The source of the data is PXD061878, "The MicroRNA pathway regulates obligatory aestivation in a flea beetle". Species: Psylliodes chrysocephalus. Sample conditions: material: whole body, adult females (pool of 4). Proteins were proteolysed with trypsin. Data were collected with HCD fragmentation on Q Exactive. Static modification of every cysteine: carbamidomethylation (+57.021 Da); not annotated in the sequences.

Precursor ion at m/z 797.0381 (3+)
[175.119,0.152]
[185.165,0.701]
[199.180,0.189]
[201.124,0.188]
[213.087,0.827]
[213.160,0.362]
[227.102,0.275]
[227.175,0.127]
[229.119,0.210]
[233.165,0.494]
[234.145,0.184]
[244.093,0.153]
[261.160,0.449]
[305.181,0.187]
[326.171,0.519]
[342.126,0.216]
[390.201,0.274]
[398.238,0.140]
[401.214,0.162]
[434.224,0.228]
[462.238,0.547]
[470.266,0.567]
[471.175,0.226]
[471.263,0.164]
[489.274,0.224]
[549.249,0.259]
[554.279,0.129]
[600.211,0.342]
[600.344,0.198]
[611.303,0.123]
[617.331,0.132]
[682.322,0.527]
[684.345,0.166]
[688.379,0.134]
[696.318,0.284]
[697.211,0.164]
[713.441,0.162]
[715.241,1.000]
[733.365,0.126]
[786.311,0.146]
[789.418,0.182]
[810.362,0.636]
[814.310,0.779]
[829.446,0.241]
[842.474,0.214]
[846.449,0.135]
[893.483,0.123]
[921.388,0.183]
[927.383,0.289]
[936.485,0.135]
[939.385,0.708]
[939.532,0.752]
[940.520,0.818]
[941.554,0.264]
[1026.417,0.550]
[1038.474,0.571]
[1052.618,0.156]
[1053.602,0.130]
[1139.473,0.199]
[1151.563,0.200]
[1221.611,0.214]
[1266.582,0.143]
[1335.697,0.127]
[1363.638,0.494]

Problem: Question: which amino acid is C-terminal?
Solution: Residue: lysine (K).

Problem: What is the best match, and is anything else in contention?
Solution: IVPEDEEDVPDLVENFDEASK (0.99)

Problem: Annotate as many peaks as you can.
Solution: 185.165 = a2; 213.160 = b2; 234.145 = y2; 305.181 = y3; 326.171 = int(VPE); 342.126 = int(PED); 434.224 = y4; 471.175 = int(PEDE); 549.249 = y5; 554.279 = b5; 600.211 = int(PEDEE); 682.322 = y12²⁺; 696.318 = y6; 715.241 = int(PEDEED); 810.362 = y7; 921.388 = y8-H2O; 927.383 = b8; 1038.474 = y9; 1151.563 = y10; 1266.582 = y11; 1363.638 = y12
Probable second peptide in the scan: FLEVIKPFCSILPEIAKPER, 3+, precursor 796.11. Ions: 175.119 = y1; 261.160 = b2; 390.201 = b3; 401.214 = y3; 489.274 = b4; 600.344 = y5; 842.474 = y7